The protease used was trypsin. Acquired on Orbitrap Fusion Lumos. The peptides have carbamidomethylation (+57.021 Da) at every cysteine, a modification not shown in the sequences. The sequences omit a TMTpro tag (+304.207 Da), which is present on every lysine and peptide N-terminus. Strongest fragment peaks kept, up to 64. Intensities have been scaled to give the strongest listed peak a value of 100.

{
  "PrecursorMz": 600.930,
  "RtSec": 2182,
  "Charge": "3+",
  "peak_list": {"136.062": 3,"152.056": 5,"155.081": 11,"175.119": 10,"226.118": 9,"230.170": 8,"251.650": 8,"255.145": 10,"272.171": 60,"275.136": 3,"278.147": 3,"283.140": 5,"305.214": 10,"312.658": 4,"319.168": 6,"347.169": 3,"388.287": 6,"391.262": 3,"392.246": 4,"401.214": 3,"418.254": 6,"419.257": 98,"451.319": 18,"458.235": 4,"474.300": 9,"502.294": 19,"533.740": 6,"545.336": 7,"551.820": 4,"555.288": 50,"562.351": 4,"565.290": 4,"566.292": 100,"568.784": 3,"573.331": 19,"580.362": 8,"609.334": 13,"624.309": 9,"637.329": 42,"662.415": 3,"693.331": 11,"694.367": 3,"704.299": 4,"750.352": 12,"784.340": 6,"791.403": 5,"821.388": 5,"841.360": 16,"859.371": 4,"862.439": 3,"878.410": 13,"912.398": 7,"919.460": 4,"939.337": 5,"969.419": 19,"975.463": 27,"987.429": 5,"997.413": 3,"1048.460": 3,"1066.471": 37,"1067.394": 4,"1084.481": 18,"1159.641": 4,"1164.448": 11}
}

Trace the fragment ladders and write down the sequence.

The precursor has m/z 600.930 and charge 3+, which gives a neutral mass of 1799.768 Da.

Beginning at water plus a proton (19.018), read the y ions from the C-terminus:
y1 175.119: +156.101 = R
y2 272.171: +97.052 = P
y3 401.214: +129.043 = E
y4 458.235: +57.021 = G
y5 555.288: +97.053 = P
y? 939.337: +384.049 = a gap, left open
y? 1067.394: +128.057 = a mass that would fit Q, or A + G
y? 1164.448: +97.054 = P
Last y ion to whole peptide (MH+): 636.33 = a gap, left open

b series | from N-terminus | start H+ (1.007):
b1 419.257: +418.250 = N with the terminal +304.21
b2 566.292: +147.035 = M(+15.99)
b3 637.329: +71.037 = A
b5 791.403: +154.074 = a mass that would fit G + P
b6 862.439: +71.036 = A
b7 919.460: +57.021 = G

Between the cleavages of b 791.403 and y 1067.394, by the precursor mass: 57.01 = G
Between the cleavages of b 919.460 and y 555.288, by the precursor mass: 327.03 = a gap, left open

From these steps alone: NM[+15.9949]APGAG<gap 327.03>PGEPR.

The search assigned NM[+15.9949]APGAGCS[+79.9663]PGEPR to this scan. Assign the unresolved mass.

327.03 = C[+57.0215]S[+79.9663] (calculated 327.029)
Total: 1799.766 Da calculated, 1799.768 Da from the precursor.

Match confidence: almost certain
Ions assigned:
- 155.081: internal PG
- 175.119: y1
- 226.118: internal APG
- 255.145: y2-NH3
- 272.171: y2
- 278.147: y5²⁺
- 283.140: internal PGAG
- 305.214: tag ion
- 312.658: y6-H3PO4²⁺
- 391.262: a1
- 401.214: y3
- 419.257: b1
- 458.235: y4
- 502.294: b2-CH4SO
- 533.740: y11-H3PO4²⁺
- 555.288: y5
- 566.292: b2
- 573.331: b3-CH4SO
- 609.334: a3
- 624.309: y6-H3PO4
- 637.329: b3
- 784.340: y7-H3PO4
- 791.403: b5
- 841.360: y8-H3PO4
- 862.439: b6
- 912.398: y9-H3PO4
- 919.460: b7
- 939.337: y8
- 969.419: y10-H3PO4
- 1066.471: y11-H3PO4
- 1067.394: y10
- 1164.448: y11